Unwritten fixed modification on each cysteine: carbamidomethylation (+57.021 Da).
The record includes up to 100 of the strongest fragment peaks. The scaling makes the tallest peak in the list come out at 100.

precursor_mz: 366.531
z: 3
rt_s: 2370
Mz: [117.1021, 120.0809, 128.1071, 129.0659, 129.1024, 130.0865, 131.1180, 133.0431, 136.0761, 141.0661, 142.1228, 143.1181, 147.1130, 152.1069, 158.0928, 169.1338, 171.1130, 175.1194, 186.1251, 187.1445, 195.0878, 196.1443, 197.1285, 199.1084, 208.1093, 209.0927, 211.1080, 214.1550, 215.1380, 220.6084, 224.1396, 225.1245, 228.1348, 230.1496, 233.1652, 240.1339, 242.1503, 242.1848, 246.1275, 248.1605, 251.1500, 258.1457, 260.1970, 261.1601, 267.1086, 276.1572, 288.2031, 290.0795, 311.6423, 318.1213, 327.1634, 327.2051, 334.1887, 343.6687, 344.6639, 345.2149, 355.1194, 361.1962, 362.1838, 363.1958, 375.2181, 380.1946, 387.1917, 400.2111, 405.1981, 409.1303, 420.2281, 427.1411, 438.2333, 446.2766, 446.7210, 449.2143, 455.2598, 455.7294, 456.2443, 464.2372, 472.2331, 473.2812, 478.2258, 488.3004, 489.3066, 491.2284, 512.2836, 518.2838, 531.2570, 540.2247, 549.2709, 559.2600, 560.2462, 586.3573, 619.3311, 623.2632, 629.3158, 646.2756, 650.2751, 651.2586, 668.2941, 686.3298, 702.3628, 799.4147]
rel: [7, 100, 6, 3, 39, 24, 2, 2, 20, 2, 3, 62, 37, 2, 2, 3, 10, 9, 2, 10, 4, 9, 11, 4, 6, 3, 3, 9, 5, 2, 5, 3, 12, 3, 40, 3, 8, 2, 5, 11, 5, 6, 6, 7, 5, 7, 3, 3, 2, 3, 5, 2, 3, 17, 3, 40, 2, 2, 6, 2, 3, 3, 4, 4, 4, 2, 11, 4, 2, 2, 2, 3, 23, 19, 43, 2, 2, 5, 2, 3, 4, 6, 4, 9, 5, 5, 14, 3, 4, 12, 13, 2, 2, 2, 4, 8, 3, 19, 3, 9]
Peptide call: AVQLHECIK
Assignment confidence: confident
Mods: only the fixed ones; Theoretical neutral mass: 1096.5699 Da; Cleavages seen: 7 of 8; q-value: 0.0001; Protein's organism: Bombyx mori; Precursor neutral mass: 1096.571 Da
What each peak is: 143.1181 a2, 129.1024 y1-H2O, 147.1130 y1, 130.0865 y1-NH3, 455.7294 y7-NH3^2, 686.3298 y5, 343.6687 y5^2, 549.2709 y4, 420.2281 y3, 171.1130 b2, 799.4147 y6, 260.1970 y2, 362.1838 LHE-H2O internal, 540.2247 LHEC internal, 531.2570 y4-H2O, 427.1411 HEC internal, 400.2111 y6^2, 380.1946 LHE internal, 464.2372 y7^2, 409.1303 HEC-H2O internal, 242.1848 y2-H2O, 133.0431 imm(C(cam))

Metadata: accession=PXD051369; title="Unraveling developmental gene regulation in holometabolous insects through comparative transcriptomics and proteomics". Material from Bombyx mori was analysed. Conditions of this sample: material: whole animal; time: egg, freshly laid (white); stage: egg. Protein cleavage by trypsin. The peptide ions were fragmented by HCD; the mass spectrometer was Orbitrap Exploris 480.